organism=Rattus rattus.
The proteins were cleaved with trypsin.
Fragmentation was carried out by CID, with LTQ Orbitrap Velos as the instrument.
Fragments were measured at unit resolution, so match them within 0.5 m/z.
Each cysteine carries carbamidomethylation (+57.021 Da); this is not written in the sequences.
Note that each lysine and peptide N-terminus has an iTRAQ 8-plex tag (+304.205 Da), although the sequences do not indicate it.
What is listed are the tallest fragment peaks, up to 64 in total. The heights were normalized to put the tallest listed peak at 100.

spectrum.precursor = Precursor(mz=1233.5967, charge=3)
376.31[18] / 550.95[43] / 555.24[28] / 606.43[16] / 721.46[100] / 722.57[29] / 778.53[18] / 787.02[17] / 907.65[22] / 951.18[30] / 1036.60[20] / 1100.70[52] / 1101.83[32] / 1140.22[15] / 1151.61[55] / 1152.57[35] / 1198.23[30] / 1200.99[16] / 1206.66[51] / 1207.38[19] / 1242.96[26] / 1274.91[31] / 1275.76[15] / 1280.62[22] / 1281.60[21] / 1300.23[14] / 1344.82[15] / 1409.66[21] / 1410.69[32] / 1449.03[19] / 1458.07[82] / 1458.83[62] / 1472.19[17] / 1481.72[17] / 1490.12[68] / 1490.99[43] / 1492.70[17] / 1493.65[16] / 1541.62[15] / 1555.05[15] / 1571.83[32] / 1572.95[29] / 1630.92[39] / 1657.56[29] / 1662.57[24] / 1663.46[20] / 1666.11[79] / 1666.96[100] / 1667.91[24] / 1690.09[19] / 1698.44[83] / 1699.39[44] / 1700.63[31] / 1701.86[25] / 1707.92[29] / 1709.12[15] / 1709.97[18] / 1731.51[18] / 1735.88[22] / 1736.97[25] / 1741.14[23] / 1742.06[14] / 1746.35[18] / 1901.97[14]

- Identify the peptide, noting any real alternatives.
  #1 ATEDGEEDEEM(ox)IESIENLEDLKGHSVR [99%]

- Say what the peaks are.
  b1 at 376.31, y7^2 at 550.95, y5 at 555.24, b3 at 606.43, b4 at 721.46, b4 13C at 722.57, b5 at 778.53, y13^2 or b6 at 907.65, y14^2 at 951.18, b7 at 1036.60, y7 at 1100.70, y7 13C at 1101.83, b8 at 1151.61, b8 13C at 1152.57, b19^2 at 1242.96, y19^2 at 1274.91, b9 at 1280.62, b9 13C at 1281.60, b20^2 at 1300.23, y9 at 1344.82, b10 at 1409.66, y10 at 1458.07, y23^2 at 1490.12, y11 at 1571.83, y26^2 at 1662.57

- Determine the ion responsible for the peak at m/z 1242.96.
  The annotation at m/z 1242.96 is b19^2, which stands for the first 19 residues (ATEDGEEDEEMIESIENLE), charge 2+.

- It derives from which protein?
  DNA replication licensing factor MCM2 (Mcm2, D3ZP96, Rattus norvegicus), residues 158 to 184 (shared; other genes: 1).

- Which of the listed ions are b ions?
  b1, b3, b4, b5, b7, b8, b9, b10, b19 and b20.

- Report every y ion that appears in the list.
  y5, y7, y9, y10, y11, y14, y19, y23 and y26.